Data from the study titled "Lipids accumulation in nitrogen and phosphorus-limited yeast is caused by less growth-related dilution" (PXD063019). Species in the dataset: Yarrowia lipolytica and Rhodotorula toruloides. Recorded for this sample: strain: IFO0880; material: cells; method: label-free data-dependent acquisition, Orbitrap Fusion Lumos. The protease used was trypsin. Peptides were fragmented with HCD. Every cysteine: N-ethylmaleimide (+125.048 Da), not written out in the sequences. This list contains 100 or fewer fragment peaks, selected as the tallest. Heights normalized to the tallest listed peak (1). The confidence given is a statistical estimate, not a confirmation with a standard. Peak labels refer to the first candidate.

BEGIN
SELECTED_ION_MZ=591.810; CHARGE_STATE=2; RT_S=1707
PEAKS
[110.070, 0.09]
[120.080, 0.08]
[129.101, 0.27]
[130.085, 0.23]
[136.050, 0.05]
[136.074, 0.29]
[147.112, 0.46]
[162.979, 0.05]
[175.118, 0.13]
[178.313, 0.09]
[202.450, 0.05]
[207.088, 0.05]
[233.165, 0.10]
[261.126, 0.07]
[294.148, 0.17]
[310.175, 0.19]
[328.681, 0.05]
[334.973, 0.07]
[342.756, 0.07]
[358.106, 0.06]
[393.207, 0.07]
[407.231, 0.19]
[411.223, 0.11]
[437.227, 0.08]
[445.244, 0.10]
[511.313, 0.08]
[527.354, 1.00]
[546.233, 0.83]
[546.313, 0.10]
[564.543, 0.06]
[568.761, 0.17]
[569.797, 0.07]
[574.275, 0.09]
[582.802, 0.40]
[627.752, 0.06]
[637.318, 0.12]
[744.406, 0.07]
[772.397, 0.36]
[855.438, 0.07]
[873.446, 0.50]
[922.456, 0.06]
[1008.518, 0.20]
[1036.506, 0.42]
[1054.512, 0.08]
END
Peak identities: 147.112 -> y1 +K, 310.175 -> y2 +Y, 411.223 -> y3 +T, 637.318 -> y5 +PE, 922.456 -> y7 +RE, 772.397 -> b6, 873.446 -> b7 +T, 437.227 -> b7²⁺, 1036.506 -> b8 +Y, 129.101 -> y1-H2O, 130.085 -> y1-NH3, 855.438 -> b7-H2O, 233.165 -> a2, 744.406 -> a6, 1008.518 -> a8, 582.802 -> p-H2O²⁺, 120.080 -> imm F, 136.074 -> imm Y
Possible sequences:
- FIREPETYK (prob. 98%)
Calculated monoisotopic mass: 1181.6081 Da; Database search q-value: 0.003